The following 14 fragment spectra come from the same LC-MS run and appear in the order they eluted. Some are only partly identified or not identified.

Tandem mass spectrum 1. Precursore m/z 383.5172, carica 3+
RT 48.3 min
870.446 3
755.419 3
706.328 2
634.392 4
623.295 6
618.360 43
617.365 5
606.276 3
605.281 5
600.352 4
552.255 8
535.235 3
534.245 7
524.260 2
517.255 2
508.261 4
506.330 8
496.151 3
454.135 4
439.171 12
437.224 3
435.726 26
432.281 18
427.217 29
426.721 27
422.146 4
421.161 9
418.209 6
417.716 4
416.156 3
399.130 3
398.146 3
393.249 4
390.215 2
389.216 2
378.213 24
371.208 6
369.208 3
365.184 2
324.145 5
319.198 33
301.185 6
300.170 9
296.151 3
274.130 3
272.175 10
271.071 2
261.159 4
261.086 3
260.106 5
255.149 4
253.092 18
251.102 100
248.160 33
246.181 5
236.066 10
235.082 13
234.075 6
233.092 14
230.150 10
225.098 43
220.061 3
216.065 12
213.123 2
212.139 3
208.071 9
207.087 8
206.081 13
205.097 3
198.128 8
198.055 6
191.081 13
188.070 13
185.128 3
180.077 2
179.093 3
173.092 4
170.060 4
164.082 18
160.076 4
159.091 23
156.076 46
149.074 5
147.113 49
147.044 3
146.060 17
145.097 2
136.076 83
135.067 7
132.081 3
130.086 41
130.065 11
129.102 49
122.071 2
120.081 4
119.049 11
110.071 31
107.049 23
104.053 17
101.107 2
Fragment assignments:
101.11 imm(K)
110.07 imm(H)
129.10 y(1)-H2O
130.09 y(1)-NH3
136.08 imm(Y)
145.10 internal AT-CO
147.11 y(1)
159.09 imm(W)
173.09 internal AT
185.13 internal LA
225.10 internal N[Deamidated]H-CO
230.15 y(2)-H2O
248.16 y(2)
251.10 a(2)
253.09 internal N[Deamidated]H
261.09 b(2)-H2O
272.18 internal WL-CO
296.15 internal HW-CO
300.17 internal WL
301.19 y(3)-H2O
319.20 y(3)
324.15 internal HW
369.21 y(6)-H2O++
371.21 internal WLA
378.21 y(6)++
416.16 internal YN[Deamidated]H
426.72 y(7)-H2O++
427.22 y(7)-NH3++
432.28 y(4)
435.73 y(7)++
439.17 internal N[Deamidated]HW
517.26 y(8)++
552.26 internal N[Deamidated]HWL
600.35 y(5)-H2O
618.36 y(5)
755.42 y(6)
870.45 y(7)
First choice: DYN[Deamidated]HWLATK (secure)
Modified residues: deamidation on N3; Mass error: -0.0 ppm; Species: Homo sapiens

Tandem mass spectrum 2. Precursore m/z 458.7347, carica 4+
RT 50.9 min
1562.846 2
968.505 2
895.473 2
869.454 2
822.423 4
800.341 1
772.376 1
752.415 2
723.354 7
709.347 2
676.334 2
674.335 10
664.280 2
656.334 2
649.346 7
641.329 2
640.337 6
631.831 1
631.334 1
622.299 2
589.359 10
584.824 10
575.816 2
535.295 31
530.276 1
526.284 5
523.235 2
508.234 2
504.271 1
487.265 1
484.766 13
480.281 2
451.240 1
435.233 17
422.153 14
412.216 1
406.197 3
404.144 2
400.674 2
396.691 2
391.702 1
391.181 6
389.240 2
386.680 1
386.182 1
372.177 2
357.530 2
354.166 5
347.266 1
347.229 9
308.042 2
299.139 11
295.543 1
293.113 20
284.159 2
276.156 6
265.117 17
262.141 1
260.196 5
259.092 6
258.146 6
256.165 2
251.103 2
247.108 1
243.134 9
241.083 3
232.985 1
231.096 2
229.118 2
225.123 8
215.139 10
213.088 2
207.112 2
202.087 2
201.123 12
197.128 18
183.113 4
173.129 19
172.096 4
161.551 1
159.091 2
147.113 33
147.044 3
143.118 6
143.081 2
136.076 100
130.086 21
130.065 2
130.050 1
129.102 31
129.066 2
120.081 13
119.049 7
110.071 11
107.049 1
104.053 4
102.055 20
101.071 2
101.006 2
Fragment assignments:
102.06 imm(E)
110.07 imm(H)
129.10 y(1)-H2O
130.09 y(1)-NH3
136.08 imm(Y)
147.11 y(1)
173.13 internal VT-CO
183.11 internal VT-H2O
201.12 internal VT
215.14 internal EL-CO
225.12 internal EL-H2O
229.12 internal Q[Deamidated]V
231.10 internal EE-CO
241.08 internal EE-H2O
243.13 internal EL
258.15 internal TVG
259.09 internal EE
260.20 y(2)
265.12 a(2)
293.11 b(2)
347.23 y(3)
354.17 internal EEL-H2O
372.18 internal EEL
404.14 b(3)-H2O
422.15 b(3)
435.23 y(8)++
484.77 y(9)++
526.28 y(10)-H2O++
535.30 y(10)++
575.82 y(11)-H2O++
584.82 y(11)++
640.34 y(12)-H2O++
649.35 y(12)++
656.33 y(6)
664.28 b(5)
869.45 y(8)
First choice: YEELQ[Deamidated]VTVGRHGDSLK (secure)
Modified residues: deamidation on Q5; Mass error: -0.8 ppm; Species: Homo sapiens

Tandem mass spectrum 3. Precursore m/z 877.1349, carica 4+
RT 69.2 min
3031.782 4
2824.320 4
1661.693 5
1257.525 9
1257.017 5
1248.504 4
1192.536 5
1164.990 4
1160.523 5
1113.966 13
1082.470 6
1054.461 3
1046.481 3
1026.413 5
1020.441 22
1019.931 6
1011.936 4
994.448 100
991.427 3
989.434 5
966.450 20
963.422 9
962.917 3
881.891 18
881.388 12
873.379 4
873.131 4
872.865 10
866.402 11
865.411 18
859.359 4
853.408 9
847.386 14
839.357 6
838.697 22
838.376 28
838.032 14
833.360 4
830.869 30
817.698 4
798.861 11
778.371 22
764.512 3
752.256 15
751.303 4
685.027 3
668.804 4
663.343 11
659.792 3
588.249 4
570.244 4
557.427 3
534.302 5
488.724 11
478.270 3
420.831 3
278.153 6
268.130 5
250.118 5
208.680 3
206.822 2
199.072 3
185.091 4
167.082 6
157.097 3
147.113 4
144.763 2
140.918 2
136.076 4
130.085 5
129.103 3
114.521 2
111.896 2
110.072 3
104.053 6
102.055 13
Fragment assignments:
102.06 imm(E)
104.05 imm(M)
110.07 imm(H)
129.10 y(1)-H2O
130.09 y(1)-NH3
136.08 imm(Y)
147.11 y(1)
157.10 internal PS-CO
167.08 internal PS-H2O
185.09 internal PS
278.15 y(2)
478.27 y(4)
488.72 b(8)-H2O++
534.30 b(4)
659.79 b(12)-H2O++
663.34 b(5)
668.80 b(12)++
778.37 b(6)
830.87 y(14)++
838.03 y(22)+++
847.39 b(7)-H2O
865.41 b(7)
872.87 b(15)++
881.39 y(15)++
881.89 y(15)++ isotope
962.92 y(16)++
963.42 b(17)-NH3++
966.45 a(8)
991.43 y(26)+++
994.45 b(8)
1019.93 y(17)++
1046.48 y(9)-H2O
1113.97 y(19)++
1160.52 b(10)-H2O
1192.54 y(10)
First choice: RITYEDSEPSTGMNYTPSM[Oxidation]HQEAQEETVMK (secure)
Modified residues: oxidation on M19; Mass error: -0.4 ppm; Species: Homo sapiens

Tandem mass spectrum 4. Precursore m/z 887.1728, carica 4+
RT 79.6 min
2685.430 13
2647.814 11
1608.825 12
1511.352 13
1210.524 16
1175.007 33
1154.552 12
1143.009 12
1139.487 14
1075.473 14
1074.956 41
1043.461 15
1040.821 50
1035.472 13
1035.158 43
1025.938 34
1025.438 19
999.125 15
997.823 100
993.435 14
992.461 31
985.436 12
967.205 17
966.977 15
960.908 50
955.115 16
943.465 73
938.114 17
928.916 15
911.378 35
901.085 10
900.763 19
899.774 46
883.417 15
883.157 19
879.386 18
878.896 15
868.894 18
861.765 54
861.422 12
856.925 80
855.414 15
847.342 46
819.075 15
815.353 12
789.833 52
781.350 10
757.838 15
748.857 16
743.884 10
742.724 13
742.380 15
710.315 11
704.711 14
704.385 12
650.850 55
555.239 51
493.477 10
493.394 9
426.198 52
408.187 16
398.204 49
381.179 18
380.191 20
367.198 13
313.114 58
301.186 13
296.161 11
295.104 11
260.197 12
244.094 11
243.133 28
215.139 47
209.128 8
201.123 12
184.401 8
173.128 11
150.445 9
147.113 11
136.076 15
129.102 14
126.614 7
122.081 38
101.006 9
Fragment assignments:
129.10 y(1)-H2O
136.08 imm(Y)
147.11 y(1)
295.10 b(3)-H2O
313.11 b(3)
398.20 a(4)
408.19 b(4)-H2O
426.20 b(4)
555.24 b(5)
650.85 y(11)++
742.38 y(19)+++
743.88 y(13)++
856.93 y(15)++
861.42 y(22)+++
899.77 y(23)+++
943.47 y(24)+++
997.82 y(25)+++
1040.82 y(26)+++
First choice: [Gln->pyro-Glu]-QNSLEYMDQNDDRLKPEADTLPRSGEQERK (probable)
Modified residues: cyclisation to pyroglutamate on the N-terminus; Mass error: +3.7 ppm; Species: Homo sapiens

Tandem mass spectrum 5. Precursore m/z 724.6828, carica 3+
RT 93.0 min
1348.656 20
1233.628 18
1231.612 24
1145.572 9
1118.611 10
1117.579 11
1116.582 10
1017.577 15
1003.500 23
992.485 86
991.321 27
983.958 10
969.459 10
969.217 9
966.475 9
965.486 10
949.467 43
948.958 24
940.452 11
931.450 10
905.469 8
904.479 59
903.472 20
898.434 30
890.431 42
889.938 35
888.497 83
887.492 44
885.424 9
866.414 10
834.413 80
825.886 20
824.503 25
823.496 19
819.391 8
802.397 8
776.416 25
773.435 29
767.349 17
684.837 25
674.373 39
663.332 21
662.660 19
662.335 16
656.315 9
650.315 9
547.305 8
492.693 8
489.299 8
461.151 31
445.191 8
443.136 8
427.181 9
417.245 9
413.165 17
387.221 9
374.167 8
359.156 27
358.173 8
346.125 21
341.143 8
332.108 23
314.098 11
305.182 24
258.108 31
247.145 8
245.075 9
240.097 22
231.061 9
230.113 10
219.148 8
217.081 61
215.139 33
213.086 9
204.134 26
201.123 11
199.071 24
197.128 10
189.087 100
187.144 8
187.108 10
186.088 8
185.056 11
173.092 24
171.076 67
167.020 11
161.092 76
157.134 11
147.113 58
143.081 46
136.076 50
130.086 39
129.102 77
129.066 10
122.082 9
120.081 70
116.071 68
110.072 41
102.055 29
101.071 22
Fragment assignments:
101.07 imm(Q)
102.06 imm(E)
110.07 imm(H)
129.10 y(1)-H2O
130.09 y(1)-NH3
147.11 y(1)
161.09 a(2)
171.08 b(2)-H2O
189.09 b(2)
258.11 b(3)-H2O
359.16 b(4)-H2O
374.17 internal STQG
387.22 y(6)++
489.30 y(3)
674.37 y(5)
684.84 y(11)++
773.44 y(6)
825.89 y(14)-NH3++
834.41 y(14)++
889.94 y(15)-NH3++
898.43 y(15)++
940.45 y(16)-NH3++
948.96 y(16)++
949.47 y(16)++ isotope
983.96 y(17)-NH3++
992.49 y(17)++
1003.50 y(8)
1116.58 y(9)
1117.58 y(9) isotope
1231.61 y(10)
First choice: STSTQGLEHDLDDVNARWK (secure)
Modified residues: none; Mass error: +1.0 ppm; Species: Homo sapiens

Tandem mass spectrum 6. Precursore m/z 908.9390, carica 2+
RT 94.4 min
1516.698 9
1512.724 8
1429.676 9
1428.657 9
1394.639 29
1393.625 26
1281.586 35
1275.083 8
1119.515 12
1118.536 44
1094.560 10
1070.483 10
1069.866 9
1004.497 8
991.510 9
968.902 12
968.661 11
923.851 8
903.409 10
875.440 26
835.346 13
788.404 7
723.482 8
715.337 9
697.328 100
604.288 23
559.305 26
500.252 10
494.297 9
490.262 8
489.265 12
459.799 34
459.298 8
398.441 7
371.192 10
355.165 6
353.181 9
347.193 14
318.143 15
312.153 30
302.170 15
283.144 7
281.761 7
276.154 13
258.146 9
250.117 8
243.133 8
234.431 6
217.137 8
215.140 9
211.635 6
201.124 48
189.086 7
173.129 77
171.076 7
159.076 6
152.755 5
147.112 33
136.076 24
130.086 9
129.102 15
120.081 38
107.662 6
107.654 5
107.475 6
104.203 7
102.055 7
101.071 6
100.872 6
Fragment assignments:
102.06 imm(E)
120.08 imm(F)
129.10 y(1)-H2O
130.09 y(1)-NH3
136.08 imm(Y)
147.11 y(1)
159.08 internal SA
171.08 internal TS-H2O
173.13 a(2)
189.09 internal TS
201.12 b(2)
258.15 y(2)-H2O
276.15 y(2)
302.17 b(3)
347.19 y(3)
371.19 b(4)-H2O
489.27 y(5)
604.29 y(6)
788.40 y(8)
875.44 y(9)
1004.50 y(10)
1118.54 y(11)
1281.59 y(12)
1428.66 y(13)
First choice: TVTSFYNQ[Deamidated]SAIDAAAEK (favoured) / TVTSFYN[Deamidated]QSAIDAAAEK (outside chance)
Species: Homo sapiens

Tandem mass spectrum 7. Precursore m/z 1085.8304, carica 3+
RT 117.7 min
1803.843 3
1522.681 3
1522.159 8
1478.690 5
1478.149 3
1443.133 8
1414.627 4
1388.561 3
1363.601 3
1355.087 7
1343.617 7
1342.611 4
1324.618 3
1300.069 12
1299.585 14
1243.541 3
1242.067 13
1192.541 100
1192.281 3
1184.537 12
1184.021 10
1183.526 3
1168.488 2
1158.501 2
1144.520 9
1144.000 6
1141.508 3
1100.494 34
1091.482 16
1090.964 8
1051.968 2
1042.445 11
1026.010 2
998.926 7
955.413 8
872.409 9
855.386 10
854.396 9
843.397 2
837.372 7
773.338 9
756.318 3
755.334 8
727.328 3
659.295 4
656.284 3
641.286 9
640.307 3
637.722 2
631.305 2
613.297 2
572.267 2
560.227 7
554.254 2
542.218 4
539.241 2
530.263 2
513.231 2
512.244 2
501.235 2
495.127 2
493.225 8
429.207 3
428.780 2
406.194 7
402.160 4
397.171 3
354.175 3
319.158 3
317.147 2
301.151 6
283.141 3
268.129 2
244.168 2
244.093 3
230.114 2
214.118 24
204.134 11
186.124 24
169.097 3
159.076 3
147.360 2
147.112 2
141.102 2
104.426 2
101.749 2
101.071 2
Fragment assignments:
101.07 imm(Q)
147.11 y(1)
159.08 internal SA
186.12 a(2)
204.13 y(2)
214.12 b(2)
230.11 internal TQ
244.09 internal QD
283.14 b(3)-H2O
301.15 b(3)
317.15 internal SAGT
319.16 y(3)
354.18 b(4)-H2O
397.17 internal PPSD
402.16 internal GTQD
406.19 y(4)
429.21 b(5)
493.23 y(5)
512.24 b(6)-H2O
513.23 b(6)-NH3
530.26 b(6)
640.31 b(7)-H2O
641.29 b(7)-NH3
656.28 y(6)
727.33 y(7)
755.33 b(8)-H2O
756.32 b(8)-NH3
773.34 b(8)
854.40 b(9)-H2O
855.39 b(9)-NH3
872.41 b(9)
955.41 y(9)
1042.45 y(10)
1051.97 y(19)++
1091.48 y(20)-H2O++
1100.49 y(20)++
1144.00 y(21)++
1183.53 y(22)-H2O++
1184.02 y(22)-NH3++
1192.54 y(22)++
1242.07 y(23)++
1299.59 y(24)++
1355.09 y(25)-NH3++
1363.60 y(25)++
1478.15 y(28)++
1803.84 y(16)
First choice: NVSAGTQDVPSPPSDYVERVDSPMAYSSN[Deamidated]GK (secure)
Modified residues: deamidation on N29; Mass error: +0.6 ppm; Species: Homo sapiens

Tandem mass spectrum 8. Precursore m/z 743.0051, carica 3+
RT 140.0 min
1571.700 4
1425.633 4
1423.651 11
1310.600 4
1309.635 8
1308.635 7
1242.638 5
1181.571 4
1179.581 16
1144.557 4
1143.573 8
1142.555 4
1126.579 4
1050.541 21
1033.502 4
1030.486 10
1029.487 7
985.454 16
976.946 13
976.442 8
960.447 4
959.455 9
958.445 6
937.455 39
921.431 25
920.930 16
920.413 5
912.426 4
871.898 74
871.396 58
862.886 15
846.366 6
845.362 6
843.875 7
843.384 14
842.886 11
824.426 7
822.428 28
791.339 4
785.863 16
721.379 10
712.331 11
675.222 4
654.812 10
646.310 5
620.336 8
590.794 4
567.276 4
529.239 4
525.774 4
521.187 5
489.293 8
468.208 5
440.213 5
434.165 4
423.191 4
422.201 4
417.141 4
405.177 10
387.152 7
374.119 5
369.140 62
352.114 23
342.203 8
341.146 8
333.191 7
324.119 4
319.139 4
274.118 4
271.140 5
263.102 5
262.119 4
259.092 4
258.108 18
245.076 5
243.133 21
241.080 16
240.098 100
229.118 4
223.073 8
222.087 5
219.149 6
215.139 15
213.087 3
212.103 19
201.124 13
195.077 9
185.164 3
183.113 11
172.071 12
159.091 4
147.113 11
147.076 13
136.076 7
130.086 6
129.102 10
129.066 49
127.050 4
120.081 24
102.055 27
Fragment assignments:
102.06 a(1)
120.08 imm(F)
129.10 y(1)-H2O
130.09 y(1)-NH3
147.11 y(1)
159.09 imm(W)
172.07 internal GN
201.12 internal EV-CO
215.14 internal EI-CO
229.12 internal EV
240.10 b(2)-H2O
241.08 b(2)-NH3
243.13 internal EI
245.08 internal DE
258.11 b(2)
259.09 internal EE
262.12 internal NF
263.10 internal FD
271.14 internal VGN
319.14 internal GNF
333.19 y(2)
369.14 b(3)-H2O
374.12 internal DEE
387.15 b(3)
434.17 internal GNFD
468.21 b(4)-H2O
489.29 y(3)
521.19 internal FDEE
525.77 y(8)++
620.34 y(4)
654.81 y(10)++
712.33 y(11)++
721.38 y(5)
785.86 y(12)++
822.43 y(6)
842.89 y(13)++
843.38 y(13)++ isotope
862.89 y(14)-NH3++
871.40 y(14)++
871.90 y(14)++ isotope
920.93 y(15)++
921.43 y(15)++ isotope
937.46 y(7)
976.44 y(16)-H2O++
976.95 y(16)-NH3++
985.45 y(16)++
1050.54 y(8)
1179.58 y(9)
1308.64 y(10)
1309.64 y(10) isotope
1423.65 y(11)
First choice: EQEVGNFDEEIDTTMRWK (secure)
Modified residues: none; Mass error: +1.6 ppm; Species: Homo sapiens

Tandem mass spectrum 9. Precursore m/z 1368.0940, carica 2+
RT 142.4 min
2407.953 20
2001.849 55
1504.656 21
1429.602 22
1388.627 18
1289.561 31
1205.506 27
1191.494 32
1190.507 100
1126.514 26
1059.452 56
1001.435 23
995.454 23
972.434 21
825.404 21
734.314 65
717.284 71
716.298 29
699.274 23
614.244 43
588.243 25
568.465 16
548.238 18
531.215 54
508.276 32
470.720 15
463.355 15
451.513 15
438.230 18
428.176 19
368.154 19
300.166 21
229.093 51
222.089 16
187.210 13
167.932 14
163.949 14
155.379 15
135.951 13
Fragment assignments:
229.09 b(3)
368.15 b(5)-NH3
428.18 internal PSDQ
508.28 y(4)
531.22 b(6)-NH3
548.24 b(6)
588.24 b(7)-NH3
716.30 b(8)-H2O
717.28 b(8)-NH3
734.31 b(8)
825.40 y(7)
972.43 y(8)
1001.44 y(18)++
1059.45 y(9)
1190.51 y(10)
1289.56 y(11)
1388.63 y(12)
1429.60 b(15)-NH3
2001.85 y(18)
First choice: GGNVGYGEPSDQADVVMSM[Oxidation]TTDDFVK (probable)
Modified residues: oxidation on M19; Mass error: -0.1 ppm; Species: Homo sapiens

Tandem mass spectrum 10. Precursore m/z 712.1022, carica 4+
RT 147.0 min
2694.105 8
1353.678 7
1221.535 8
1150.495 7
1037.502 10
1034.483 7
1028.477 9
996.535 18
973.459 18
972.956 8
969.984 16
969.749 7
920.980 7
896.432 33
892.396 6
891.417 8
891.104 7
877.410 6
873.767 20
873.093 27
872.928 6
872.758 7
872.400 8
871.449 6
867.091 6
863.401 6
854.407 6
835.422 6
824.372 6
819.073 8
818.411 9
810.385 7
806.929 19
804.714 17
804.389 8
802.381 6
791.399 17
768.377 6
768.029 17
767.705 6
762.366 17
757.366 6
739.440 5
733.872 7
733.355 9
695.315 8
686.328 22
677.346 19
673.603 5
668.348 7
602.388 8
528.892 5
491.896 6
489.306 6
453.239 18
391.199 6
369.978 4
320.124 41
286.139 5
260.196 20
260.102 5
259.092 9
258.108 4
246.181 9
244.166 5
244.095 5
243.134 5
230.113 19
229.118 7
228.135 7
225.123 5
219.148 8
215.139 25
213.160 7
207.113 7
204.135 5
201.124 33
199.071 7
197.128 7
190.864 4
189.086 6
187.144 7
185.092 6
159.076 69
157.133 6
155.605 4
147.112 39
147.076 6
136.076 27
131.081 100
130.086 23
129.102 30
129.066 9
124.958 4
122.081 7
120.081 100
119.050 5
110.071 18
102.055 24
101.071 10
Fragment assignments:
101.07 imm(Q)
102.06 imm(E)
110.07 imm(H)
129.10 y(1)-H2O
130.09 y(1)-NH3
131.08 a(2)
136.08 imm(Y)
147.11 y(1)
159.08 b(2)
230.11 b(3)
260.20 y(2)
489.31 y(4)
602.39 y(5)
668.35 y(11)-H2O++
677.35 y(11)++
739.44 y(6)
791.40 b(7)
802.38 b(14)-H2O++
818.41 y(20)+++
872.76 y(21)+++
896.43 y(22)+++
996.54 y(8)
1034.48 b(9)
1353.68 y(11)
First choice: SAAYERLENTEDIEEVEQHIQTIK (secure)
Modified residues: none; Mass error: +0.7 ppm; Species: Homo sapiens

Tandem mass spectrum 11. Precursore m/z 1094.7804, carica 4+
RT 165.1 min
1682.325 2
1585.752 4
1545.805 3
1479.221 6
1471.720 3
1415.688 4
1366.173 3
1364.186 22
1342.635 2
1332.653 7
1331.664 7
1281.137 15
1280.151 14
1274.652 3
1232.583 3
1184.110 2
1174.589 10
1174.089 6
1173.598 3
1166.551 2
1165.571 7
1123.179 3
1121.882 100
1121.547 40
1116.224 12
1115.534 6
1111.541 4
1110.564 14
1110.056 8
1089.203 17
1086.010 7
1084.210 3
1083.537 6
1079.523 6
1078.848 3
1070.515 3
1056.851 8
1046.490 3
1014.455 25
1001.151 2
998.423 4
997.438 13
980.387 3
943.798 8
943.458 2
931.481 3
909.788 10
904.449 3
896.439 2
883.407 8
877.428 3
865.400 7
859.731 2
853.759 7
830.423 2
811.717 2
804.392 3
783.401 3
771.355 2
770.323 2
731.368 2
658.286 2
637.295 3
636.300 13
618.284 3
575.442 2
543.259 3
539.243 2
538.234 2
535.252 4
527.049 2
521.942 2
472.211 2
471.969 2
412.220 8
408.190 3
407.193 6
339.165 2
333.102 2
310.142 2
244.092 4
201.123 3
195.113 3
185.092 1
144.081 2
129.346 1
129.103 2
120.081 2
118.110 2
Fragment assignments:
120.08 imm(F)
129.10 y(1)-H2O
244.09 b(2)
339.17 b(3)-H2O
412.22 internal PSNL
472.21 b(4)
535.25 internal PPPNQ[Deamidated]
539.24 internal PPNQ[Deamidated]T
543.26 internal PSNLM
636.30 internal PPPNQ[Deamidated]T
770.32 b(7)
853.76 y(23)+++
865.40 b(8)-H2O
877.43 y(24)+++
883.41 b(8)
909.79 y(25)+++
943.46 y(26)+++
997.44 b(9)-NH3
1014.46 b(9)
1056.85 y(29)+++
1089.20 y(30)+++
1110.06 y(20)++
1110.56 y(20)++ isotope
1121.55 y(31)+++
1121.88 y(31)+++ isotope
1165.57 y(21)-NH3++
1174.09 y(21)++
1174.59 y(21)++ isotope
1280.15 y(23)++
1364.19 y(25)++
1479.22 y(27)++
1585.75 y(14)-NH3
First choice: ENLDPSNLMPPPNQ[Deamidated]TPAPDQPFALSTVREESSIPRADSEK (favoured) / ENLDPSNLMPPPN[Deamidated]QTPAPDQPFALSTVREESSIPRADSEK (outside chance)
Species: Homo sapiens

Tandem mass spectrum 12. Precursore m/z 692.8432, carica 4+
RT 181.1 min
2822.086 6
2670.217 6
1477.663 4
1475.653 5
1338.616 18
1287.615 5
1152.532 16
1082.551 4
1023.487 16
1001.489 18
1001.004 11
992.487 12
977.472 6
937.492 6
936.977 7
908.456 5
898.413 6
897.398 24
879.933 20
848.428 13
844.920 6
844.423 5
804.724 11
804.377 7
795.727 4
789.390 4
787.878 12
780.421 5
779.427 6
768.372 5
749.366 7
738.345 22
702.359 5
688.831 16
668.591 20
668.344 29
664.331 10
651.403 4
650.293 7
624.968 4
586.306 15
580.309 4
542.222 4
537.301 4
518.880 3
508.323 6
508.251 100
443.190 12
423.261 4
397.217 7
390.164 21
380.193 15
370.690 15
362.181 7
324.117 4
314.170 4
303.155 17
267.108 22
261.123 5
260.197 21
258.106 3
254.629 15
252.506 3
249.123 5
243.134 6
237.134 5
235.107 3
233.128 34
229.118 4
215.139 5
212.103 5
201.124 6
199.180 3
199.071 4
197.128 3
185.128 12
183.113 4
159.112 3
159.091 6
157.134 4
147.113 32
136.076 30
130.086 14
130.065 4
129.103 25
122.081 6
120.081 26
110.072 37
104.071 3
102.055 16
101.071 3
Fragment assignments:
101.07 imm(Q)
102.06 imm(E)
110.07 imm(H)
129.10 y(1)-H2O
130.09 y(1)-NH3
136.08 imm(Y)
147.11 y(1)
157.13 internal IA-CO
159.09 imm(W)
185.13 internal IA
215.14 internal EI-CO
233.13 internal PY-CO
237.13 internal VH
243.13 internal EI
254.63 b(4)++
260.20 y(2)
261.12 internal PY
267.11 b(2)
303.16 b(5)++
314.17 internal EIA
362.18 b(3)-H2O
380.19 b(3)
390.16 internal PYE
423.26 y(3)
508.25 b(4)
537.30 y(4)
738.35 y(11)++
768.37 b(6)
779.43 y(6)
787.88 y(12)++
844.42 y(13)++
844.92 y(13)++ isotope
879.93 y(14)++
897.40 b(7)
908.46 y(7)
992.49 b(8)-H2O
1001.00 y(16)++
1023.49 y(8)
1082.55 y(17)++
1152.53 y(9)
1338.62 y(10)
1475.65 y(11)
First choice: HEIQPYEIALVHWEN[Deamidated]EELNYIK (secure)
Modified residues: deamidation on N15; Mass error: -2.0 ppm; Species: Homo sapiens

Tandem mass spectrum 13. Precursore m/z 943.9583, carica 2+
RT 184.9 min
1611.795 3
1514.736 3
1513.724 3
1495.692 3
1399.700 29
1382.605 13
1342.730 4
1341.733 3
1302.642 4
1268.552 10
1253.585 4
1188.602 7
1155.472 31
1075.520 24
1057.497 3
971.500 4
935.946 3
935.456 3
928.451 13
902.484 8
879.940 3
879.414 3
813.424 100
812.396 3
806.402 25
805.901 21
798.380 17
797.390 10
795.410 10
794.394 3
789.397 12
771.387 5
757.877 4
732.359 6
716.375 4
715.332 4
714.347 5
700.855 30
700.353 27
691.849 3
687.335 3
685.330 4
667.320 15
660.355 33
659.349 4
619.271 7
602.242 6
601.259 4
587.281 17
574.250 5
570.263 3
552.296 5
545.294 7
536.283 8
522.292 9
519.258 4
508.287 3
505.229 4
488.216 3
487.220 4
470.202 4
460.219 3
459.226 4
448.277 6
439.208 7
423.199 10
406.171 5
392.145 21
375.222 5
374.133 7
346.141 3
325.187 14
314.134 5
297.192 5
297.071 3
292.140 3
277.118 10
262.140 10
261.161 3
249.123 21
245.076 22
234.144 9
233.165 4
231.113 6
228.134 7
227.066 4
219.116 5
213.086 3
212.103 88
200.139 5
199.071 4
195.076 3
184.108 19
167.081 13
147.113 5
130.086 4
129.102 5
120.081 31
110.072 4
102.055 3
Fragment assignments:
102.06 a(1)
110.07 imm(H)
120.08 imm(F)
129.10 y(1)-H2O
130.09 y(1)-NH3
147.11 y(1)
249.12 a(2)
262.14 y(2)
277.12 b(2)
292.14 internal PGH
325.19 internal PNI
375.22 y(3)
423.20 internal PNPN
439.21 internal PGHF
460.22 a(4)
470.20 b(4)-H2O
488.22 b(4)
522.29 y(4)
536.28 internal PNPNI
552.30 internal PGHFL
587.28 internal PNIFD
659.35 y(5)
667.32 internal PGHFLD
700.35 y(12)++
700.86 y(12)++ isotope
716.38 y(6)
795.41 y(7)-H2O
797.39 y(14)-NH3++
805.90 y(14)++
806.40 y(14)++ isotope
812.40 b(7)
813.42 y(7)
928.45 y(8)
1075.52 y(9)
1188.60 y(10)
1302.64 y(11)
1399.70 y(12)
First choice: EFPNPNIFDPGHFLDK (secure)
Modified residues: none; Mass error: +1.1 ppm; Species: Homo sapiens

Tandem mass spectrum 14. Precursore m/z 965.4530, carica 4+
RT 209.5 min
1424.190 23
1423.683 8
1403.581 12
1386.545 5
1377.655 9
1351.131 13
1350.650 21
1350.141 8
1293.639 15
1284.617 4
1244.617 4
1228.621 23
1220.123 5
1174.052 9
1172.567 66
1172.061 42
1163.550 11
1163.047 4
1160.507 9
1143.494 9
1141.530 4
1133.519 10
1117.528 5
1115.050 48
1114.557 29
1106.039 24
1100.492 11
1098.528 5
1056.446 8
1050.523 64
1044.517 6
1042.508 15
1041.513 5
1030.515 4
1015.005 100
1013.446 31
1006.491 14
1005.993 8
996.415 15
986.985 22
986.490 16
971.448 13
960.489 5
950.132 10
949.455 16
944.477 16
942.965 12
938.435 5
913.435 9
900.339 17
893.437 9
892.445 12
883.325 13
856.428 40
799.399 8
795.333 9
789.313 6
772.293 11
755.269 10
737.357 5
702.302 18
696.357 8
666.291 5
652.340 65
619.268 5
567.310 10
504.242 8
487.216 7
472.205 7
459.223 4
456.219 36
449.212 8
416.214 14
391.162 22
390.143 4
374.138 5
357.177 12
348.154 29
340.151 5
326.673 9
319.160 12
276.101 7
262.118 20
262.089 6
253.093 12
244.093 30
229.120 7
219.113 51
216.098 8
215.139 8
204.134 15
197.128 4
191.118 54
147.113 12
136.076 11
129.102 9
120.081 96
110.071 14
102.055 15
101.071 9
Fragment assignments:
101.07 imm(Q)
102.06 imm(E)
110.07 imm(H)
120.08 imm(F)
129.10 y(1)-H2O
136.08 imm(Y)
147.11 y(1)
191.12 a(2)
197.13 internal PV
204.13 y(2)
215.14 internal TL
216.10 internal AGS
219.11 b(2)
229.12 internal LD
244.09 internal NE
253.09 internal HD
262.12 internal FN
276.10 internal M[Oxidation]Q
319.16 y(3)
326.67 y(6)++
348.15 b(3)
357.18 internal NEL
390.14 internal NM[Oxidation]Q
391.16 internal FNE
449.21 internal PVHD
456.22 y(4)
472.21 internal NELD
504.24 internal IFNE
652.34 y(6)
755.27 b(6)-NH3
772.29 b(6)
799.40 y(7)
856.43 y(8)
883.33 b(7)-NH3
892.45 y(16)++
900.34 b(7)
942.97 y(17)++
949.46 y(26)+++
971.45 y(9)
986.49 y(18)++
986.99 y(18)++ isotope
996.42 b(8)-NH3
1005.99 y(19)-H2O++
1006.49 y(19)-NH3++
1013.45 b(8)
1015.01 y(19)++
1041.51 y(20)-H2O++
1050.52 y(20)++
1100.49 y(10)
1106.04 y(21)-NH3++
1114.56 y(21)++
1115.05 y(21)++ isotope
1143.49 b(9)-NH3
1160.51 b(9)
1163.05 y(22)-H2O++
1163.55 y(22)-NH3++
1172.06 y(22)++
1172.57 y(22)++ isotope
1228.62 y(23)++
1284.62 y(24)-NH3++
1350.14 y(25)++
1350.65 y(25)++ isotope
1386.55 b(11)-NH3
1403.58 b(11)
1423.68 y(26)++
1424.19 y(26)++ isotope
First choice: AFEYNM[Oxidation]QIFNELDQAGSTLARETLEDGFPVHDGK (secure)
Modified residues: oxidation on M6; Mass error: -0.4 ppm; Species: Homo sapiens

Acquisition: Sampled organism(s): Homo sapiens. Sample details: method: Q Exactive, LC-MS/MS. Digested with trypsin. Fragmentation used: HCD.